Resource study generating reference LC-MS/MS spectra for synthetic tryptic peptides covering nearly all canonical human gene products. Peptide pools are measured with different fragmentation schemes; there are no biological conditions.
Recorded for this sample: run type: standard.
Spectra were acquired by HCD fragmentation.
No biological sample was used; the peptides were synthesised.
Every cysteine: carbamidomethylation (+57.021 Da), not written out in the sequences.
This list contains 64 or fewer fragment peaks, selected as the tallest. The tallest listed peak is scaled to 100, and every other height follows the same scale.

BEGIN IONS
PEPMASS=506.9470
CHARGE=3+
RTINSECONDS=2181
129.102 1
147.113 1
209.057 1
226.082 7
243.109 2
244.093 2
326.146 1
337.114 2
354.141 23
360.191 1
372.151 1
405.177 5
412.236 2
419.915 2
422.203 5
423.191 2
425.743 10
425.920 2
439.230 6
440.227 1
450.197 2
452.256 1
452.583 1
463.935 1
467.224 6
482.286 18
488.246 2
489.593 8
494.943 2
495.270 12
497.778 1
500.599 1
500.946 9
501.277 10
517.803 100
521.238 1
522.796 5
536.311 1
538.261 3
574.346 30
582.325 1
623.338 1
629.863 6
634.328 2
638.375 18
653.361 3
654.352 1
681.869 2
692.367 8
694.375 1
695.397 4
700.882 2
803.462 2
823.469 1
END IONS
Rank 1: ENQIAIRASFLEK
Conf.: 99%
Molecular formula: C67H111N19O21
What each peak is:
y1-H2O 129.10
y1 147.11
b2-H2O 226.08
int NQ 243.11
b2 244.09
b3-H2O 354.14
b3 372.15
y7++ 425.74
y11+++ 425.92
y12+++ 463.94
b4-H2O 467.22
y8++ 482.29
parent-H2O+++ 500.95
parent-NH3+++ 501.28
y9++ 517.80
y4 536.31
b5-H2O 538.26
y10++ 574.35
y5 623.34
y11-NH3++ 629.86
y11++ 638.38
y6 694.38
y12++ 695.40